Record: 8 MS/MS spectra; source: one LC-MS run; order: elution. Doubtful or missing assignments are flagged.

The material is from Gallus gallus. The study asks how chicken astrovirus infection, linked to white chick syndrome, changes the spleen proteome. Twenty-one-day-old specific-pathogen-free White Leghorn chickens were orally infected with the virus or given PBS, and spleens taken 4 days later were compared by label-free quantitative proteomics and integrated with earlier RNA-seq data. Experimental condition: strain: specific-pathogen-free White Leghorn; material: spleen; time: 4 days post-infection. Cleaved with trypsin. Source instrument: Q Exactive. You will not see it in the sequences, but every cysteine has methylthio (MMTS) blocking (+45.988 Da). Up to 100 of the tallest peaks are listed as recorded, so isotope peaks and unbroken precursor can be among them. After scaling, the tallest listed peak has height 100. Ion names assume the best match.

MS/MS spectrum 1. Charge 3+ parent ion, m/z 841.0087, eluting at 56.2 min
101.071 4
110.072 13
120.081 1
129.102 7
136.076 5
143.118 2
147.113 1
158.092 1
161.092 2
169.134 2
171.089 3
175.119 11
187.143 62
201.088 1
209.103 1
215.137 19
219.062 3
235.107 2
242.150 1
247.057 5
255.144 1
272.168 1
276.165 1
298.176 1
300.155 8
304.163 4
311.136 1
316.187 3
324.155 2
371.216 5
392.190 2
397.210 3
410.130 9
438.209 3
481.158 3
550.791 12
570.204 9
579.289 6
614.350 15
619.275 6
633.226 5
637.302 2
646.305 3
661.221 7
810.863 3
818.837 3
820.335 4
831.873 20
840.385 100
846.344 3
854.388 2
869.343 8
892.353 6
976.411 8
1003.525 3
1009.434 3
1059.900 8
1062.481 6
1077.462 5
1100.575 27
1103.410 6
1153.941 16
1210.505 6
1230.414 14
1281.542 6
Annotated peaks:
161.092,y2 +AA
324.155,y3 +Y
570.204,y5 +PC
1230.414,y10
1059.900,y19 2+
1103.410,y20 2+ +S
1153.941,y21 2+ +T
1210.505,y22 2+ +L
215.137,b2 +TL
316.187,b3 +T
854.388,b9
646.305,b13 2+
976.411,b18 2+
298.176,b3-H2O
637.302,b13-H2O 2+
187.143,a2
201.088,internal AE
209.103,internal HA
219.062,internal PC-CO
235.107,internal YA
247.057,internal PC
438.209,internal HDGK
481.158,internal PCYA
661.221,internal PYCNH
110.072,imm H
136.076,imm Y
Assignment: TLTSGGHAEHDGKPYCNHPCYAA - 0.90
PTMs: only the fixed ones | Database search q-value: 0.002 | Protein match: Cysteine rich protein 1 (CRIP1, A0A8V0YKN7) | Protein's organism: Gallus gallus | Measured neutral mass: 2520.004 Da | Specificity: one end was not made by the enzyme

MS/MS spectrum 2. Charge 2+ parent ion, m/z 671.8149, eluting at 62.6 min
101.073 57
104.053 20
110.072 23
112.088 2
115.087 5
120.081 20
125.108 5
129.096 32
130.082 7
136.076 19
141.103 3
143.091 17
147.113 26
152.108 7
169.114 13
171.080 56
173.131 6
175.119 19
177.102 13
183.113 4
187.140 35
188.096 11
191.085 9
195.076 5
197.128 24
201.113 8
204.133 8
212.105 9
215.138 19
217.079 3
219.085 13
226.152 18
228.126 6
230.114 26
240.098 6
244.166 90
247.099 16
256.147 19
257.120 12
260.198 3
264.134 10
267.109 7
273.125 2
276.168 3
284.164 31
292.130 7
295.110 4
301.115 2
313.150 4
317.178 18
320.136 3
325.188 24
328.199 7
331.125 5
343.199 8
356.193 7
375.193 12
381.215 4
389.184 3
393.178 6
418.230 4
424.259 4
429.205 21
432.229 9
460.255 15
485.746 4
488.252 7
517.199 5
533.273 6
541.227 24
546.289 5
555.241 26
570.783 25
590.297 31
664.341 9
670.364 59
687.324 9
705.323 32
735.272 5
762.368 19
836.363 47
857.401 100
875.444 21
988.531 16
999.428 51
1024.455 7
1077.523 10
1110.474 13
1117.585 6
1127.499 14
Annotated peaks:
147.113,y1 +K
244.166,y2 +P
432.229,y4 +GM
533.273,y5 +T
590.297,y6 +G
705.323,y7 +D
836.363,y8 +M
999.428,y9 +Y
1127.499,y10 +Q
215.138,b2 +LT
343.199,b3 +Q
687.324,y7-H2O
1110.474,y10-NH3
555.241,y10-H2O 2+
197.128,b2-H2O
325.188,b3-H2O
488.252,b4-H2O
331.125,internal DGTG
393.178,internal TQY
104.053,imm M
136.076,imm Y
Assignment: LTQYMDGTGMPK selected as M+1 - 0.99
PTMs: none | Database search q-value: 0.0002 | Protein match: Calcium/calmodulin-dependent protein kinase type II delta chain (CAMK2D, Q5ZKI0) | Protein's organism: Gallus gallus | Measured neutral mass: 1341.615 Da (M+1 peak)

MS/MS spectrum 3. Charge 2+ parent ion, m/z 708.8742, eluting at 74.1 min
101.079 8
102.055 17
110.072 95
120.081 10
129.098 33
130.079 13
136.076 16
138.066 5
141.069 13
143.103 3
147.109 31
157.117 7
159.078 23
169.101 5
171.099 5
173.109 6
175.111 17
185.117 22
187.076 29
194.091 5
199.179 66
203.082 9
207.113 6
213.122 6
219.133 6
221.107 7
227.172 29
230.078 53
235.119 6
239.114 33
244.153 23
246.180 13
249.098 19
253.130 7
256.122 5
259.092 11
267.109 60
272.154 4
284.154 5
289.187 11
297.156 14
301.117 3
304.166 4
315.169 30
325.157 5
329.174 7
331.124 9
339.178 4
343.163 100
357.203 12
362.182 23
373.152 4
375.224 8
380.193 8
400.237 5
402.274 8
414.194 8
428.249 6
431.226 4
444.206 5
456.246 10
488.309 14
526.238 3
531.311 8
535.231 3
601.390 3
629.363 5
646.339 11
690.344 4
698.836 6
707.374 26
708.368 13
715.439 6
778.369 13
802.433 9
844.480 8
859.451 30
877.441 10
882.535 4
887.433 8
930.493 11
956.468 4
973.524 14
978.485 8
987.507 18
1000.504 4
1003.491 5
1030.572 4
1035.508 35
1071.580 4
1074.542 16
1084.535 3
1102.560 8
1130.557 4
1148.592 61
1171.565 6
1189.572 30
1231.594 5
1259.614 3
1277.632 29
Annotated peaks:
289.187,y3 +AAK
402.274,y4 +L
531.311,y5 +E
646.339,y6 +D
802.433,y8 +GV
859.451,y9 +G
930.493,y10 +A
987.507,y11 +G
1074.542,y12 +S
1189.572,y13 +D
227.172,b2 +LL
1171.565,y13-H2O
199.179,a2
708.368,precursor 2+
102.055,imm E
Assignment: LLDSGAGGVDELAAK selected as M+1 - 0.99
PTMs: none | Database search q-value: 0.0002 | Protein match: ADF-H domain-containing protein (LOC107056280, A0A8V0XU93) | Protein's organism: Gallus gallus | Measured neutral mass: 1415.734 Da (M+1 peak)

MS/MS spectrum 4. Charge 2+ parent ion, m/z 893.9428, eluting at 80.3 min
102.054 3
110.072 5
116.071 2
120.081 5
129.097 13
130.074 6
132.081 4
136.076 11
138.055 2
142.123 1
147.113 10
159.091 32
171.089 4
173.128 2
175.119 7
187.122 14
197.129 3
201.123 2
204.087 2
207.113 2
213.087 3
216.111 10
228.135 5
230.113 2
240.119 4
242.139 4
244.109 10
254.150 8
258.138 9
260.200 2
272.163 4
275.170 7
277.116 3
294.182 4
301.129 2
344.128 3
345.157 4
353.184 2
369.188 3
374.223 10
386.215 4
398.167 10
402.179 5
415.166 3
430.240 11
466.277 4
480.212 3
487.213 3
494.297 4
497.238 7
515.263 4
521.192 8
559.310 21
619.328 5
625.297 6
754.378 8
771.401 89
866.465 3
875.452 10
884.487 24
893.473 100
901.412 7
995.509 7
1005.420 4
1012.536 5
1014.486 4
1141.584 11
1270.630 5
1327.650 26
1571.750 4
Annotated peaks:
147.113,y1 +K
275.170,y2 +Q
771.401,y7
884.487,y8 +L
1012.536,y9 +Q
1141.584,y10 +E
1270.630,y11 +E
1327.650,y12 +G
272.163,b3 +ITG
515.263,b5 +WG
901.412,b8 +EEQ
1014.486,b9 +L
754.378,y7-NH3
866.465,y8-H2O
995.509,y9-NH3
197.129,b2-H2O
254.150,b3-H2O
213.087,internal PD
228.135,internal QV
244.109,internal GW
301.129,internal GWG
345.157,internal TGW
398.167,internal PDGQ
402.179,internal TGWG
497.238,internal PDGQV
625.297,internal PDGQVQ
102.054,imm E
159.091,imm W
Assignment: ITGWGEEQLPDGQVQK selected as M+2 - 0.99
PTMs: none | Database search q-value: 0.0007 | Protein match: Tubulointerstitial nephritis antigen like 1 (TINAGL1, A0A8V0YZT4) | Protein's organism: Gallus gallus | Measured neutral mass: 1785.871 Da (M+2 peak)

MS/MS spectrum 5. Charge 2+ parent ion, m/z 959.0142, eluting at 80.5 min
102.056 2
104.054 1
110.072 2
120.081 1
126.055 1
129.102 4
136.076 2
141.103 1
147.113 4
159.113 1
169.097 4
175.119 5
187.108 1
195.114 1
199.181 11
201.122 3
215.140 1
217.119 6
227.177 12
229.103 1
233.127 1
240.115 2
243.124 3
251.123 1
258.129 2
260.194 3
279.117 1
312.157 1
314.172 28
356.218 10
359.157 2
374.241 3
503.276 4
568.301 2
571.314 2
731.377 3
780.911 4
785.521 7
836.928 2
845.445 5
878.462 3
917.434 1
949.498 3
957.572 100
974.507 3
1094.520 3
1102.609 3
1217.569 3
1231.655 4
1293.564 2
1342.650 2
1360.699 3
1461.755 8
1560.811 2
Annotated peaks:
147.113,y1 +K
260.194,y2 +L
374.241,y3 +N
503.276,y4 +E
974.507,y8
1102.609,y9 +K
1231.655,y10 +E
1360.699,y11 +E
1461.755,y12 +T
731.377,y12 2+
1560.811,y13 +V
780.911,y13 2+
845.445,y14 2+ +E
227.177,b2 +LL
356.218,b3 +E
129.102,y1-H2O
836.928,y14-NH3 2+
199.181,a2
949.498,precursor-H2O 2+
201.122,internal VT
215.140,internal TL
359.157,internal EQT
102.056,imm E
Assignment: LLEVTEEKEQTLENLK selected as M+1 - 0.99
PTMs: none | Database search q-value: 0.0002 | Protein match: CAP-Gly domain-containing linker protein 1 (CLIP1, O42184) | Protein's organism: Gallus gallus | Measured neutral mass: 1916.014 Da (M+1 peak)

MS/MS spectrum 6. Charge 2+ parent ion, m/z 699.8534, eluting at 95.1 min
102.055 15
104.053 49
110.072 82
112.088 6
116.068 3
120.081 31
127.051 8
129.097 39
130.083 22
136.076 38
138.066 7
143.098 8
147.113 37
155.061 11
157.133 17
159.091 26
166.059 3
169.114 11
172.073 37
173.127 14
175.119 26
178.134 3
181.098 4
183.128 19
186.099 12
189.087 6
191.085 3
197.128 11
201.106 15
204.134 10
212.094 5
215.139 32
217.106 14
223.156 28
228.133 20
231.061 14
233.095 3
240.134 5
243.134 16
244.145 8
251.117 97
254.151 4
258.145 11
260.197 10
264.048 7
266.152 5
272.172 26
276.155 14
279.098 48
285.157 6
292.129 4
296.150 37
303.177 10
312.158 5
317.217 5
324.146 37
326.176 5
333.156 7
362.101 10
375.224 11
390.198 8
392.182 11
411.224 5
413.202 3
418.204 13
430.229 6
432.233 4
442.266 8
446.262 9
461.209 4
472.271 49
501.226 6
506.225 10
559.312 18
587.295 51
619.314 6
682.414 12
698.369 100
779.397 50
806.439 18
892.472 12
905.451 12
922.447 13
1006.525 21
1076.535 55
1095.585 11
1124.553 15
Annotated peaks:
147.113,y1 +K
276.155,y2 +E
375.224,y3 +V
472.271,y4 +P
559.312,y5 +S
779.397,y7 +GY
390.198,y7 2+
892.472,y8 +I
1006.525,y9 +N
279.098,b2 +DY
392.182,b3 +L
506.225,b4 +N
619.314,b5 +I
258.145,y2-H2O
285.157,internal NIG
413.202,internal SPVE
102.055,imm E
136.076,imm Y
Assignment: DYLNIGYSPVEK selected as M+1 - 0.99
PTMs: none | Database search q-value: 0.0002 | Protein match: Tyrosine-protein phosphatase non-receptor type (LOC419429, A0A8V0ZLS3) | Protein's organism: Gallus gallus | Measured neutral mass: 1397.692 Da (M+1 peak)

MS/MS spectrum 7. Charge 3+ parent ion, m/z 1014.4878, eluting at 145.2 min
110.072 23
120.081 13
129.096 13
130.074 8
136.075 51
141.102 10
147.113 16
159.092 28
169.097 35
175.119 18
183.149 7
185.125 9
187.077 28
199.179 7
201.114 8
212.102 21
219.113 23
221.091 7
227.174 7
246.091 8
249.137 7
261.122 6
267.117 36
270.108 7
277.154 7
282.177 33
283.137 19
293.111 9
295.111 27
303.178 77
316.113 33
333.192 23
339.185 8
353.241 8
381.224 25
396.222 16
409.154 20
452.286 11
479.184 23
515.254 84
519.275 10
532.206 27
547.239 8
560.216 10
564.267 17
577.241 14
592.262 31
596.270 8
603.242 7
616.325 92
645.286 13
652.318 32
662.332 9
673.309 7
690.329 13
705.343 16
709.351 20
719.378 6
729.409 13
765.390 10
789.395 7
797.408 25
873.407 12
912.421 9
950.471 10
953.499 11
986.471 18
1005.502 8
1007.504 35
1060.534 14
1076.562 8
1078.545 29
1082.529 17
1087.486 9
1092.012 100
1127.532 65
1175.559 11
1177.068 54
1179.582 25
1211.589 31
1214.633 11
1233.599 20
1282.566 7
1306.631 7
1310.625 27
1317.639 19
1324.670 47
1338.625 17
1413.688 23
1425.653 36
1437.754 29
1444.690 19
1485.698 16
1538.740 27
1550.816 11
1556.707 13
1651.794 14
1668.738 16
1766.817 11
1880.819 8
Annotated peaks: nothing assigned
Assignment: unidentified
Measured neutral mass: 3040.442 Da

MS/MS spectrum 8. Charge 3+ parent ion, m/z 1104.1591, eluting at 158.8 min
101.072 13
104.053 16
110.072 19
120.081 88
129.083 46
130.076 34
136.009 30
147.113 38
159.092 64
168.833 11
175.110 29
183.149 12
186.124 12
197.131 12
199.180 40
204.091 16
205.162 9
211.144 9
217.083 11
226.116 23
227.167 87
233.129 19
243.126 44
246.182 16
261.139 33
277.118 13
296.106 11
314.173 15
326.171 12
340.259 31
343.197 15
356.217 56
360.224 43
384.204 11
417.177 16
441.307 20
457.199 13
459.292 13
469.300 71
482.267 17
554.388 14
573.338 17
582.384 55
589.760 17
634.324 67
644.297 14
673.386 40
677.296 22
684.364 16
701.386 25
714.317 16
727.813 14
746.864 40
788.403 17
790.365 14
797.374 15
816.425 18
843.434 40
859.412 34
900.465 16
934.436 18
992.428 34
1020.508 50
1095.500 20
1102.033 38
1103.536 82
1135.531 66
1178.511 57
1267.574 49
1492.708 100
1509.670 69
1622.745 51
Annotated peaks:
147.113,y1 +K
634.324,y5
797.374,y6 +Y
934.436,y7 +H
1492.708,y12
746.864,y12 2+
482.267,b4
843.434,b7 +VFD
992.428,b8 +C
1178.511,b9 +W
589.760,b9 2+
727.813,b11 2+ +FE
233.129,b4-NH3 2+
326.171,internal VPE
101.072,imm Q
104.053,imm M
110.072,imm H
120.081,imm F
159.092,imm W
Assignment: RVPEVFDCWFESGSMPYAQVHYPFENK selected as M+2 - 0.90
PTMs: only the fixed ones | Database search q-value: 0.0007 | Protein match: Isoleucine--tRNA ligase, cytoplasmic (IARS, A0A8V1AAK5) | Protein's organism: Gallus gallus | Measured neutral mass: 3309.455 Da (M+2 peak)